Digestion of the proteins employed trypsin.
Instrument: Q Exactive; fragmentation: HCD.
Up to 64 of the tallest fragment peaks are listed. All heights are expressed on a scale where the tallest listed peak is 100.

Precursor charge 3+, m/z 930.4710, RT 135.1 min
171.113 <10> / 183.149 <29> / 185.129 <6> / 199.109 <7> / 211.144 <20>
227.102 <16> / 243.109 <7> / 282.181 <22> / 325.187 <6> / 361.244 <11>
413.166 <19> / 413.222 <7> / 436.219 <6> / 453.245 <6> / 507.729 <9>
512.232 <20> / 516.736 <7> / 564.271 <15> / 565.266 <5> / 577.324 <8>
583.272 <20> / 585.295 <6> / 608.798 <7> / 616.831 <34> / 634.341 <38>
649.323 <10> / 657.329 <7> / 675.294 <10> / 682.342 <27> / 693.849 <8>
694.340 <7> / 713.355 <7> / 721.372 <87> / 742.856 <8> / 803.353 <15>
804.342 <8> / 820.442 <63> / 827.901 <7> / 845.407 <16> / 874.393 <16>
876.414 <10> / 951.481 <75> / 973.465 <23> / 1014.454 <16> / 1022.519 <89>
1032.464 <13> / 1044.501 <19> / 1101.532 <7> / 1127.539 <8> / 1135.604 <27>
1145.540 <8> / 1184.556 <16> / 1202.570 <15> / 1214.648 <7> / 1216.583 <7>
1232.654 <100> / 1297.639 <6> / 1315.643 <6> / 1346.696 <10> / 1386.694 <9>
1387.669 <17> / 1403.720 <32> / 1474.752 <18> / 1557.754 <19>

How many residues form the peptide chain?
28 residues.

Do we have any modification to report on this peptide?
Nope.

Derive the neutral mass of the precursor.
Take the m/z, subtract 1.00728, multiply what remains by 3, and you get 2788.391 Da.

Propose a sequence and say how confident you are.
VAPEGEVYQAGTLAGNPLAMVSGSETLK - 99%

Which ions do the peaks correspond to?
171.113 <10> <b2+> / 183.149 <29> <PL-CO internal> / 185.129 <6> <LA internal> / 199.109 <7> <PE-CO internal> / 211.144 <20> <PL internal>
227.102 <16> <PE internal> / 243.109 <7> <AGN internal> / 282.181 <22> <PLA internal> / 325.187 <6> <NPL internal> / 361.244 <11> <y3+>
413.166 <19> <PEGE internal> / 413.222 <7> <PLAM internal> / 436.219 <6> <b5-H2O+> / 453.245 <6> <unknown> / 507.729 <9> <unknown>
512.232 <20> <PEGEV internal> / 516.736 <7> <unknown> / 564.271 <15> <unknown> / 565.266 <5> <b6-H2O+> / 577.324 <8> <y5+>
583.272 <20> <b6+> / 585.295 <6> <unknown> / 608.798 <7> <unknown> / 616.831 <34> <y12++> / 634.341 <38> <y6+>
649.323 <10> <unknown> / 657.329 <7> <unknown> / 675.294 <10> <PEGEVY internal> / 682.342 <27> <b7+> / 693.849 <8> <y14-NH3++>
694.340 <7> <unknown> / 713.355 <7> <unknown> / 721.372 <87> <y7+> / 742.856 <8> <unknown> / 803.353 <15> <unknown>
804.342 <8> <unknown> / 820.442 <63> <y8+> / 827.901 <7> <unknown> / 845.407 <16> <b8+> / 874.393 <16> <unknown>
876.414 <10> <unknown> / 951.481 <75> <y9+> / 973.465 <23> <b9+> / 1014.454 <16> <unknown> / 1022.519 <89> <y10+>
1032.464 <13> <unknown> / 1044.501 <19> <b10+> / 1101.532 <7> <unknown> / 1127.539 <8> <unknown> / 1135.604 <27> <y11+>
1145.540 <8> <unknown> / 1184.556 <16> <b12-H2O+> / 1202.570 <15> <b12+> / 1214.648 <7> <y12-H2O+> / 1216.583 <7> <unknown>
1232.654 <100> <y12+> / 1297.639 <6> <b13-H2O+> / 1315.643 <6> <b13+> / 1346.696 <10> <y13+> / 1386.694 <9> <b14+>
1387.669 <17> <unknown> / 1403.720 <32> <y14+> / 1474.752 <18> <y15+> / 1557.754 <19> <b16+>